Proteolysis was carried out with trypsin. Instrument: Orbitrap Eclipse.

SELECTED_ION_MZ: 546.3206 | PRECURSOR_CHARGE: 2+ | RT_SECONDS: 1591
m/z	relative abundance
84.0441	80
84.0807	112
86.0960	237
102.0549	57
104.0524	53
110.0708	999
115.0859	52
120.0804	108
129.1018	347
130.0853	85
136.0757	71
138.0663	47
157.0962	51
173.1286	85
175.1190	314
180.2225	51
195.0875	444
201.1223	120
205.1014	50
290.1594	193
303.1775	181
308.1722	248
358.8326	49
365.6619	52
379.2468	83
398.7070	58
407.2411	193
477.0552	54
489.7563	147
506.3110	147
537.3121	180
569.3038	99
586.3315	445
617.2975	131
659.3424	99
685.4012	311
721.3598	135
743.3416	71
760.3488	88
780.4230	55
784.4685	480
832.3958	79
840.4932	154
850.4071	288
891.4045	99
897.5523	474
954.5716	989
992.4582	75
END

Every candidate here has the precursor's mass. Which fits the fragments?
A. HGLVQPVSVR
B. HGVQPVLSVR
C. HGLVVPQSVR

The peptide is HGLVVPQSVR (C). Matches among the b and y ions: 8 for A, 4 for B and 10 for C.

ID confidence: 99%
Explained peaks:
175.1190: y1
586.3315: y5
685.4012: y6
784.4685: y7
897.5523: y8
954.5716: y9
195.0875: b2
308.1722: b3
407.2411: b4
506.3110: b5
569.3038: y5-NH3
290.1594: b3-H2O
379.2468: a4
537.3121: parent-H2O++
84.0441: immonium Q-NH3
86.0960: immonium L/I
110.0708: immonium H